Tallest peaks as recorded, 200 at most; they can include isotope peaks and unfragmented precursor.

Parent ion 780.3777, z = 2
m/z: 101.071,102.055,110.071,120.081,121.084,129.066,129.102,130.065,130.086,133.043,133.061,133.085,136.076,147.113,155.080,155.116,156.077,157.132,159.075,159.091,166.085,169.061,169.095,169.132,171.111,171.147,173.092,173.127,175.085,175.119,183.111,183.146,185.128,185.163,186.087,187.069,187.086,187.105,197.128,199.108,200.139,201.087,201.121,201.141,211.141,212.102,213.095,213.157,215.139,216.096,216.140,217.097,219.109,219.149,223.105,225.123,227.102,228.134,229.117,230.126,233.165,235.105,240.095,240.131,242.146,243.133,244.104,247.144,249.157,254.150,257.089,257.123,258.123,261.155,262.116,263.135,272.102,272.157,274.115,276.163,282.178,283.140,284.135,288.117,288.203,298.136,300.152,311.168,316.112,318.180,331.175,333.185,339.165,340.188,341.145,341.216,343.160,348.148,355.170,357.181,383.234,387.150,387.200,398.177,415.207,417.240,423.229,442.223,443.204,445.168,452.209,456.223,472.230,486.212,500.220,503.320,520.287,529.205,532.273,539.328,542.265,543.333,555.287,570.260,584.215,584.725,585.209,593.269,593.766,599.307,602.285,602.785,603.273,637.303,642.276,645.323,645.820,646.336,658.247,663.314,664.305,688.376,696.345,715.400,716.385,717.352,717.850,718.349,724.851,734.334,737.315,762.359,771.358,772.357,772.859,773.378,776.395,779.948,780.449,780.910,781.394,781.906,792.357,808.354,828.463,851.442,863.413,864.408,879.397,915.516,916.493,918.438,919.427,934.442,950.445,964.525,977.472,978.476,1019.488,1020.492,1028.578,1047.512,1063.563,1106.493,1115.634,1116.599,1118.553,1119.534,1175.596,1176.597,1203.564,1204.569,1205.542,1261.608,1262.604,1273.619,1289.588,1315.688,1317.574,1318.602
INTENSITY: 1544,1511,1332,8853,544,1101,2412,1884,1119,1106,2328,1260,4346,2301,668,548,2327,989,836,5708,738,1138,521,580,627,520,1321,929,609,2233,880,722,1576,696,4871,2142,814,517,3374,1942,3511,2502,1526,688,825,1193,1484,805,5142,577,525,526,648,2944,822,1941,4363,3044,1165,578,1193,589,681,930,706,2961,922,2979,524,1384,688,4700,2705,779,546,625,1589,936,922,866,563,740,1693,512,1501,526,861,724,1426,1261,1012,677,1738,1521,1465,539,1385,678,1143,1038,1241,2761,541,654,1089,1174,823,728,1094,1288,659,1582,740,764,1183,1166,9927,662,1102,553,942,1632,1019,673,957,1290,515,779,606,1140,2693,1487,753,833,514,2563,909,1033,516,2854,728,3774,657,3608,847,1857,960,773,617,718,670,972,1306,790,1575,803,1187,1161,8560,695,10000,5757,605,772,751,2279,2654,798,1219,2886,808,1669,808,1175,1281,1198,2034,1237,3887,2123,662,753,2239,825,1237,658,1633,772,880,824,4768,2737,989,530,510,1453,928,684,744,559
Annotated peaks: 175.12 = y1 +R, 288.20 = y2 +L, 417.24 = y3 +E, 532.27 = y4 +D, 663.31 = y5 +M, 776.40 = y6 +I, 977.47 = y8 +NS, 1203.56 = y10 +PE, 602.29 = y10^2, 243.13 = b2 +EI, 357.18 = b3 +N, 225.12 = b2-18, 339.17 = b3-18, 102.06 = a1, 215.14 = a2, 771.36 = prec-18^2, 216.14 = a2 13C, 602.79 = y10^2 13C, 978.48 = y8 13C, 1204.57 = y10 13C
Suggested sequence: EINPENSIMDELR
Estimated confidence: 90%
Molecular formula: C64H106N18O25S | Theoretical neutral mass: 1558.7297 Da | Precursor error: +7.1 ppm | Bonds covered: 9 of 12 | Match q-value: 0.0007 | Neutral mass: 1558.741 Da | Specificity: one end was not made by the enzyme | Residues whose order the peaks leave open: E1-I2, P4-E5, N6-S7

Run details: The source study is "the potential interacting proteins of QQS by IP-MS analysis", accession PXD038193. The sample material stems from Arabidopsis thaliana. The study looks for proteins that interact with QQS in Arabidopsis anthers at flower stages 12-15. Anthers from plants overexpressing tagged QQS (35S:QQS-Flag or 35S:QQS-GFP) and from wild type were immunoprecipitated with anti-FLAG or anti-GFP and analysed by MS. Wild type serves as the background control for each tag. Sample conditions: material: anthers; time: flower stage 12-15; genotype: QQS overexpression (35S:QQS-Flag); extract: anti-FLAG immunoprecipitation. Proteins were digested with trypsin. The instrument in this experiment was LTQ; ions were fragmented by HCD.